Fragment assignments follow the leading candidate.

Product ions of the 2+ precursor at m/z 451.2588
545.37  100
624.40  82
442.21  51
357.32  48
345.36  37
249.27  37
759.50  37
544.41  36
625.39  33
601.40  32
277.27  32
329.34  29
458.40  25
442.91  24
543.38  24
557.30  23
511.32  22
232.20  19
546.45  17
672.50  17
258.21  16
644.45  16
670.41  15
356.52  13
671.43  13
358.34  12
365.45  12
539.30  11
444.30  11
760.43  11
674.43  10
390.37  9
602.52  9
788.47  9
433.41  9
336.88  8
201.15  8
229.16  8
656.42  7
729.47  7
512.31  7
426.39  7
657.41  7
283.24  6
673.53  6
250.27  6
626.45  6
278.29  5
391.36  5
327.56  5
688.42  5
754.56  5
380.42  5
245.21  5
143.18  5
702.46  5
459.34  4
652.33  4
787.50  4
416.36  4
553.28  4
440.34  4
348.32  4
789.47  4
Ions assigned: 232.20 y2 +GR | 345.36 y3 +I | 458.40 y4 +I | 545.37 y5 +S | 644.45 y6 +V | 759.50 y7 +D | 380.42 y7^2+ | 143.18 b2 +AA | 258.21 b3 +D | 357.32 b4 +V | 444.30 b5 +S | 557.30 b6 +I | 670.41 b7 +I | 440.34 y4-H2O | 426.39 b5-H2O | 539.30 b6-H2O | 652.33 b7-H2O | 442.21 p-H2O^2+ | 358.34 b4 isotope | 459.34 y4 isotope | 546.45 y5 isotope | 760.43 y7 isotope
Peptide matches:
1) AADVSIIGR (very strong)
Molecular formula: C38H68N12O13; Calculated monoisotopic mass: 900.5029 Da; Share of listed intensity explained: 45%; Measured neutral mass: 900.503 Da

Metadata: The study's record names Bathymodiolus thermophilus and Bathymodiolus azoricus. Sample details: material: gill tissue. Enzymatic digestion was performed using trypsin. Fragment tolerance: 0.5 m/z.